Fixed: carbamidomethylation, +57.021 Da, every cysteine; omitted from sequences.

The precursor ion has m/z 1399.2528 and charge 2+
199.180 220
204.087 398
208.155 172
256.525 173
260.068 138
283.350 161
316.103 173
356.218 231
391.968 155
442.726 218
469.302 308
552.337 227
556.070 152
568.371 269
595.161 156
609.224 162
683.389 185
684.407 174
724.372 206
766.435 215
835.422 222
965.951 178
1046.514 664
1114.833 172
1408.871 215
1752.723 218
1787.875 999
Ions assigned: y7 835.422, y9 +PN 1046.514, y16 1787.875, b3 +LIE 356.218, b4 +L 469.302, b5 +V 568.371, a2 199.180
Top candidate: LIELVDITLPLMADTLPNPFSDEIK (90%)
Formula: C128H209N27O40S
Monoisotopic mass: 2796.4871 Da
Explained intensity: 43%
Bonds covered: 6 of 24
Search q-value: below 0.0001
Neutral mass: 2796.491 Da
Residues whose order the peaks leave open: L1-E3, D6-L9, P10-L16, P17-N18, P19-K25

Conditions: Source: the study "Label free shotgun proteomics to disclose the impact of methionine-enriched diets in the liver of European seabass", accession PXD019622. Origin (species): Dicentrarchus labrax. Experimental condition: material: liver; time: 85 days of feeding. The digesting enzyme was trypsin. Data were collected on Q Exactive.